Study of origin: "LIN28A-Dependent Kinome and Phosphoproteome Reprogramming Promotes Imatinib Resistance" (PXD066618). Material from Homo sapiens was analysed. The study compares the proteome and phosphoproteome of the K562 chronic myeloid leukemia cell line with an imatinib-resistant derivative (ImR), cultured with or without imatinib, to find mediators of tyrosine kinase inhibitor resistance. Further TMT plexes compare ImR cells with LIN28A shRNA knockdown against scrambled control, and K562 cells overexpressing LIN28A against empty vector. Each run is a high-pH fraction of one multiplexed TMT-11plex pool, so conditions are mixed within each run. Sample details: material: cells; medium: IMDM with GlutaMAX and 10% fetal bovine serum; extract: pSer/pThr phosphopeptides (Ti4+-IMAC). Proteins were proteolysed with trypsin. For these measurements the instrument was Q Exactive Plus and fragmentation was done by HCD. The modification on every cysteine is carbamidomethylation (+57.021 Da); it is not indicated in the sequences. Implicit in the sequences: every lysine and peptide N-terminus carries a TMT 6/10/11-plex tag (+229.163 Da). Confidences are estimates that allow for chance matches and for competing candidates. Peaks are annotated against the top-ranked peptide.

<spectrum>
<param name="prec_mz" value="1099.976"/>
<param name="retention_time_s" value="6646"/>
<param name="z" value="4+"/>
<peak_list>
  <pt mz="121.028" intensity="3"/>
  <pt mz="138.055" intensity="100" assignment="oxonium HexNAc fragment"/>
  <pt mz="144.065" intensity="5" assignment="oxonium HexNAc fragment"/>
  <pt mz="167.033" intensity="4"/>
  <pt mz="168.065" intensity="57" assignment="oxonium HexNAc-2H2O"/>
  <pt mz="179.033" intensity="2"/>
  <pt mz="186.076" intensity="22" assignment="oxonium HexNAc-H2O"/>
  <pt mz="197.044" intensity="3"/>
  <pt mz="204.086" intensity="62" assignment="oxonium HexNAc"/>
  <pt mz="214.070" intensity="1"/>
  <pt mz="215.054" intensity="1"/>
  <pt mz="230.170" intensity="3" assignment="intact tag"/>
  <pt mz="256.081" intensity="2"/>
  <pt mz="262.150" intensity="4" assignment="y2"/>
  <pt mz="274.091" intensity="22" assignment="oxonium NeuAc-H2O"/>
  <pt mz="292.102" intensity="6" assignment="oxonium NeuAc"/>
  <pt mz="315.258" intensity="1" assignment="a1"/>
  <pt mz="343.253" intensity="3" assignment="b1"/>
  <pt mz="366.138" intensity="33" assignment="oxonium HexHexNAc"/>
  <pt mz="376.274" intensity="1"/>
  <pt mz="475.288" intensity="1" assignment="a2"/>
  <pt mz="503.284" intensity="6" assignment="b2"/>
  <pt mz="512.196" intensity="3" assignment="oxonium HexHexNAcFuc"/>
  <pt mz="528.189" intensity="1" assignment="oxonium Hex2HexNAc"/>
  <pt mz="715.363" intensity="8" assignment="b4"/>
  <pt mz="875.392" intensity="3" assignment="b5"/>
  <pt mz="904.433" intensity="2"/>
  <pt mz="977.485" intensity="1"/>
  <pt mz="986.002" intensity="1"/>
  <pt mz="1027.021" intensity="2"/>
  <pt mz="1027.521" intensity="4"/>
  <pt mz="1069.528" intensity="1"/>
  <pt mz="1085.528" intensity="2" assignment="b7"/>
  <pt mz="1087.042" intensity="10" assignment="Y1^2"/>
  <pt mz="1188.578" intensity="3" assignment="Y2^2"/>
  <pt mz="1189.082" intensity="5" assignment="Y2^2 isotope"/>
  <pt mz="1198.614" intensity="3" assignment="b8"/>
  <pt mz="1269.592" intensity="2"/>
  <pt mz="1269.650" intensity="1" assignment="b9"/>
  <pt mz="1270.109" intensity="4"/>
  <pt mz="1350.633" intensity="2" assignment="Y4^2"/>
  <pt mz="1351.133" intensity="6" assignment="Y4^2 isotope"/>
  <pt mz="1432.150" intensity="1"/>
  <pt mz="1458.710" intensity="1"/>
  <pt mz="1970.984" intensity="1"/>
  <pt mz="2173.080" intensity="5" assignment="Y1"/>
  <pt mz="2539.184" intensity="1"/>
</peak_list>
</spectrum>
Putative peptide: LCPDCPLLAPLN[Glycan:HexNAc5Hex6Fuc1NeuAc1]DSR at M+2
Probability correct: 0.90
Calculated monoisotopic mass: 4393.8635 Da; Share of listed intensity explained: 91%; Bonds covered: 8 of 14; Species: Bos taurus; Order not fixed by the main ion series: P3-D4, P6-L7, P10-D13, S14-R15